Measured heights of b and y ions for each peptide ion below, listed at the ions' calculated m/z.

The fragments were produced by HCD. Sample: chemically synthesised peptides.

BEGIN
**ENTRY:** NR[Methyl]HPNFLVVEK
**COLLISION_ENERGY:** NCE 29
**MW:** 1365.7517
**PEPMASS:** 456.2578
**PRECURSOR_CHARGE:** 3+
[147.113 33] (y1),
[211.617 7] (b3++),
[276.155 17] (y2),
[285.167 23] (b2),
[317.164 37] (b5++),
[375.224 21] (y3),
[390.699 54] (b6++),
[422.226 100] (b3),
[447.241 75] (b7++),
[473.274 42] (y8++),
[474.292 24] (y4),
[496.775 51] (b8++),
[519.279 2] (b4),
[546.309 7] (b9++),
[587.376 15] (y5),
[610.830 17] (b10++),
[633.322 7] (b5),
[734.445 25] (y6),
[848.488 20] (y7),
[893.474 3] (b7),
[992.542 4] (b8)
END

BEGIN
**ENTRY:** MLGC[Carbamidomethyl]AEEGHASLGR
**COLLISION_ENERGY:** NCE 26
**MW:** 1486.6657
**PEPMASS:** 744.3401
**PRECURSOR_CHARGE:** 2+
[175.119 6] (y1),
[232.140 14] (y2),
[245.132 15] (b2),
[302.153 8] (b3),
[345.224 7] (y3),
[432.257 19] (y4),
[462.184 7] (b4),
[503.294 17] (y5),
[533.221 5] (b5),
[593.767 20] (y11++),
[622.278 100] (y12++),
[640.353 12] (y6),
[662.264 6] (b6),
[678.820 33] (y13++),
[697.374 30] (y7),
[791.306 9] (b7),
[826.417 25] (y8),
[955.459 30] (y9),
[985.387 11] (b9),
[1026.496 32] (y10),
[1056.424 12] (b10),
[1143.456 3] (b11),
[1186.527 7] (y11),
[1243.548 34] (y12),
[1256.540 7] (b12)
END

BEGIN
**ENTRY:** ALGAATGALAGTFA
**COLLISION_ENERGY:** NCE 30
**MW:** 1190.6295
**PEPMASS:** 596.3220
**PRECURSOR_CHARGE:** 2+
[185.128 9] (b2),
[237.123 100] (y2),
[242.150 10] (b3),
[313.187 17] (b4),
[338.171 9] (y3),
[384.224 12] (b5),
[466.230 7] (y5),
[485.272 15] (b6),
[542.293 15] (b7),
[579.314 6] (y6),
[613.330 24] (b8),
[726.414 29] (b9),
[797.452 17] (b10),
[854.473 9] (b11),
[955.521 11] (b12)
END

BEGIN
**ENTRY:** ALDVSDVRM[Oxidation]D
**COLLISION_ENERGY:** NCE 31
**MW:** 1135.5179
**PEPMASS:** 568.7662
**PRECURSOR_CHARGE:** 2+
[185.128 52] (b2),
[281.080 3] (y2),
[300.155 96] (b3),
[369.658 1] (y6++),
[399.224 6] (b4),
[419.192 2] (y7++),
[437.181 12] (y3),
[476.706 2] (y8++),
[486.256 3] (b5),
[533.248 2] (y9++),
[536.250 39] (y4),
[601.283 2] (b6),
[651.277 21] (y5),
[738.309 100] (y6),
[837.377 34] (y7),
[856.452 2] (b8),
[952.404 89] (y8),
[1065.488 2] (y9)
END

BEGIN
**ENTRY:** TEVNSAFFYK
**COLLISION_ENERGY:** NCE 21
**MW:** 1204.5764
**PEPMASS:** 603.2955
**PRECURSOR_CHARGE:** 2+
[147.113 5] (y1),
[231.098 100] (b2),
[310.176 8] (y2),
[330.166 21] (b3),
[444.209 6] (b4),
[457.245 8] (y3),
[488.250 11] (y8++),
[531.241 3] (b5),
[552.772 3] (y9++),
[602.278 3] (b6),
[604.313 13] (y4),
[675.350 10] (y5),
[749.346 2] (b7),
[762.382 20] (y6),
[876.425 52] (y7),
[896.415 2] (b8),
[975.493 93] (y8),
[1059.478 2] (b9),
[1104.536 3] (y9)
END

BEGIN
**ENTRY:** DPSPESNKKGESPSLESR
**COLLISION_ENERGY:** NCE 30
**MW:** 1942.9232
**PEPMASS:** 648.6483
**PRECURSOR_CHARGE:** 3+
[213.087 15] (b2),
[262.151 8] (y2),
[300.119 22] (b3),
[344.685 6] (y6++),
[492.243 4] (b9++),
[591.310 7] (y5),
[688.362 19] (y6),
[709.865 17] (y13++),
[774.387 10] (y14++),
[775.394 11] (y7),
[822.913 100] (y15++),
[866.429 34] (y16++),
[961.458 16] (y9),
[1089.553 5] (y10)
END

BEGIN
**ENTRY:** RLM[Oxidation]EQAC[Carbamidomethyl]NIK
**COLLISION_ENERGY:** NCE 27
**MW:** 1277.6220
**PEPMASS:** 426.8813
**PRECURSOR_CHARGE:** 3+
[147.113 15] (y1),
[209.118 35] (b3++),
[260.197 9] (y2),
[267.639 4] (y4++),
[270.192 39] (b2),
[273.639 16] (b4++),
[303.157 5] (y5++),
[337.668 9] (b5++),
[373.187 4] (b6++),
[374.240 16] (y3),
[417.228 68] (b3),
[534.270 63] (y4),
[546.270 36] (b4),
[605.308 100] (y5),
[674.329 18] (b5),
[733.366 9] (y6),
[745.366 4] (b6),
[862.409 5] (y7),
[1019.440 2] (b8)
END

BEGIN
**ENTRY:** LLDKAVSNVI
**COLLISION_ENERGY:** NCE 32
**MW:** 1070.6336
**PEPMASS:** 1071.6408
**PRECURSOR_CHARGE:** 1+
[227.175 20] (b2),
[342.202 20] (b3),
[470.297 34] (b4),
[541.334 100] (b5),
[640.403 83] (b6),
[727.435 20] (b7),
[730.446 9] (y7),
[841.478 21] (b8),
[845.473 8] (y8),
[940.546 35] (b9)
END

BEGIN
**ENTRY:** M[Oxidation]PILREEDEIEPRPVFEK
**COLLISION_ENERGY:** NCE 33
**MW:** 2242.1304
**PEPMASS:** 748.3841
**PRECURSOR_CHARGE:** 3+
[147.113 100] (y1),
[245.095 7] (b2),
[276.155 14] (y2),
[358.180 11] (b3),
[423.224 15] (y3),
[436.753 49] (y7++),
[500.742 6] (b8++),
[557.816 13] (y9++),
[565.263 18] (b9++),
[619.345 17] (y5),
[622.338 9] (y10++),
[808.894 8] (y13++),
[872.499 76] (y7),
[885.450 10] (b7),
[910.964 14] (b15++),
[943.486 28] (y15++),
[1000.028 17] (y16++),
[1001.541 26] (y8),
[1048.555 30] (y17++),
[1049.020 54] (b17++),
[1114.625 13] (y9),
[1129.519 23] (b9),
[1243.668 10] (y10),
[1371.646 12] (b11)
END

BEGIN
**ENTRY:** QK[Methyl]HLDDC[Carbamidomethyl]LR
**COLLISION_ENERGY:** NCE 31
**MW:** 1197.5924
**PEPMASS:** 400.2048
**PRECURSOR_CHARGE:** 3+
[175.119 35] (y1),
[204.621 9] (b3++),
[271.176 23] (b2),
[288.203 23] (y2),
[318.677 6] (b5++),
[376.190 2] (b6++),
[408.235 35] (b3),
[448.234 58] (y3),
[464.719 7] (y7++),
[535.774 13] (y8++),
[563.261 67] (y4),
[678.288 100] (y5),
[791.372 17] (y6)
END

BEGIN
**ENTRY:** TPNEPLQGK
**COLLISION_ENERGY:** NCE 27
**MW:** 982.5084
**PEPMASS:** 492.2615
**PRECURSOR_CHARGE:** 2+
[147.113 2] (y1),
[199.108 14] (b2),
[204.134 12] (y2),
[271.668 2] (y5++),
[313.151 2] (b3),
[332.193 5] (y3),
[393.211 3] (y7++),
[441.738 100] (y8++),
[442.193 8] (b4),
[445.277 2] (y4),
[542.330 41] (y5),
[652.330 3] (b6),
[671.372 11] (y6),
[780.389 4] (b7),
[785.415 31] (y7),
[882.468 5] (y8)
END

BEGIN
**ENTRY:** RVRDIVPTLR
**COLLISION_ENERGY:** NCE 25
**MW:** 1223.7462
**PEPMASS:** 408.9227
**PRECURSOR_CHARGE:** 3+
[175.119 31] (y1),
[206.643 8] (b3++),
[243.655 18] (y4++),
[264.156 100] (b4++),
[288.203 1] (y2),
[320.698 8] (b5++),
[370.232 24] (b6++),
[418.759 2] (b7++),
[469.283 35] (b8++),
[486.303 78] (y4),
[525.825 39] (b9++),
[527.305 4] (b4),
[534.830 18] (y9++),
[585.372 8] (y5),
[698.456 46] (y6),
[739.457 1] (b6),
[813.483 4] (y7)
END

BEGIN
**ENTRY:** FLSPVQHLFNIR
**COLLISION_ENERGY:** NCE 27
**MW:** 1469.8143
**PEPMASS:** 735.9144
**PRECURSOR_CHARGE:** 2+
[175.119 8] (y1),
[261.160 16] (b2),
[288.203 3] (y2),
[348.192 8] (b3),
[400.232 2] (y6++),
[402.246 5] (y3),
[464.262 4] (y7++),
[513.796 2] (y8++),
[544.313 3] (b5),
[549.314 11] (y4),
[562.322 100] (y9++),
[605.838 89] (y10++),
[662.398 21] (y5),
[799.457 25] (y6),
[809.430 4] (b7),
[922.515 3] (b8),
[927.516 19] (y7),
[1026.584 5] (y8),
[1069.583 1] (b9),
[1123.637 29] (y9),
[1210.669 21] (y10),
[1296.710 1] (b11)
END